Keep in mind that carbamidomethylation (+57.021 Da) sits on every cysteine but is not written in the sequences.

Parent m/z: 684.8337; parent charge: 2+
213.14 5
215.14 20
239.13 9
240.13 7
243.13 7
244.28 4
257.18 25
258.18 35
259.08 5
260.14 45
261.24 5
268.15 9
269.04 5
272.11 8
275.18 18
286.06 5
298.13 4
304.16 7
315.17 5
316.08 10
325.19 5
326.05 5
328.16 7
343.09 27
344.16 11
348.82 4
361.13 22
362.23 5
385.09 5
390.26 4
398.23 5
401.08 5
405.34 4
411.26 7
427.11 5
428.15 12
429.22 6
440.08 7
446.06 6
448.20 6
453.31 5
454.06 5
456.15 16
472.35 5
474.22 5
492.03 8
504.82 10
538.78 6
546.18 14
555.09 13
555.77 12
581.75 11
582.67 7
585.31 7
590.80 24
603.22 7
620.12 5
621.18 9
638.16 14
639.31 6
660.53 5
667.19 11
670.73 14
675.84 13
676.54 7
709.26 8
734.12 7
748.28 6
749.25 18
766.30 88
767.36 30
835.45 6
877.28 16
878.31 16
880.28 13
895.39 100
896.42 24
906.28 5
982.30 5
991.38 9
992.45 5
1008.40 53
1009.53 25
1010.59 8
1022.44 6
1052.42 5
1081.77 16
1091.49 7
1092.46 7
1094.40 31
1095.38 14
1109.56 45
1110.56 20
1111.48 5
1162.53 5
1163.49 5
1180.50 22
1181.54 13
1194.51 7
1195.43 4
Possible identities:
1) GMATLEGYRDQK [99%]
Formula: C57H93N17O20S | Calculated monoisotopic mass: 1367.6503 Da | Precursor mass error: +1.8 ppm | Intensity explained: 59% | Backbone bonds with an ion: 9 of 11 | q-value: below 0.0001 | Source protein: Uncharacterized N-acetyltransferase YitI (yitI, O06744) | Species: Bacillus subtilis
Annotation:
y2-H2O: 257.18
b3: 260.14
y2: 275.18
b4-H2O: 343.09
b4: 361.13
b4 isotope: 362.23
y3: 390.26
y7²⁺: 448.20
b5-H2O: 456.15
b5: 474.22
y8²⁺: 504.82
y4: 546.18
y9²⁺: 555.77
b6-H2O: 585.31
y10²⁺: 590.80
b6: 603.22
p-H2O²⁺: 675.84
y5: 709.26
y6-H2O: 748.28
y6: 766.30
y6 isotope: 767.36
y7: 895.39
y7 isotope: 896.42
y8: 1008.40
y8 isotope: 1009.53
y9-H2O: 1091.49
b10: 1094.40
b10 isotope: 1095.38
y9: 1109.56
y9 isotope: 1110.56
y10-H2O: 1162.53
y10-NH3: 1163.49
y10: 1180.50
y10 isotope: 1181.54
a11: 1194.51

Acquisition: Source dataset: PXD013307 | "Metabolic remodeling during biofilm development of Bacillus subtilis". Material from Bacillus subtilis subsp. subtilis NCIB 3610 = ATCC 6051 = DSM 10 was analysed. Conditions of this sample: strain: NCIB 3610; material: pellicle biofilm cells; time: 32 h. Digestion: trypsin. Note that fragmentation was by HCD. Expect fragment mass errors of up to 0.5 m/z.